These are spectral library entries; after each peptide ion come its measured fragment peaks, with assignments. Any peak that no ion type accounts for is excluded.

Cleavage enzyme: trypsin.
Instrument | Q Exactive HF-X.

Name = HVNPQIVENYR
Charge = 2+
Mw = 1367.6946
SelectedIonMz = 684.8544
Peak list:
pico 110.071 intens. 78 = immonium H;
pico 136.075 intens. 9 = immonium Y;
pico 158.092 intens. 6 = y1-17;
pico 175.118 intens. 35 = y1;
pico 209.139 intens. 100 = a2;
pico 226.117 intens. 14 = int. PQ;
pico 237.133 intens. 61 = b2;
pico 333.165 intens. 70 = b3-18;
pico 351.175 intens. 16 = b3;
pico 452.225 intens. 10 = y3;
pico 509.766 intens. 6 = y8(2+);
pico 581.263 intens. 7 = y4;
pico 680.333 intens. 11 = y5;
pico 793.415 intens. 7 = y6;
pico 1018.526 intens. 66 = y8;
pico 1115.536 intens. 8 = y9-17;
pico 1132.570 intens. 84 = y9;
pico 1231.634 intens. 14 = y10
Conf.: very strong

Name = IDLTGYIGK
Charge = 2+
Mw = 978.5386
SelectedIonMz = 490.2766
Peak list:
pico 129.102 intens. 77 = y1-18;
pico 130.086 intens. 32 = y1-17;
pico 136.075 intens. 86 = immonium Y;
pico 147.112 intens. 39 = y1;
pico 186.123 intens. 23 = y2-18;
pico 201.122 intens. 93 = a2;
pico 204.133 intens. 87 = y2;
pico 229.118 intens. 100 = b2;
pico 317.216 intens. 77 = y3;
pico 322.138 intens. 41 = int. TGY;
pico 435.221 intens. 18 = int. LTGY;
pico 480.281 intens. 19 = y4;
pico 537.296 intens. 62 = y5;
pico 638.347 intens. 82 = y6;
pico 751.434 intens. 62 = y7;
pico 848.446 intens. 12 = y8-18;
pico 866.460 intens. 83 = y8
Conf.: very strong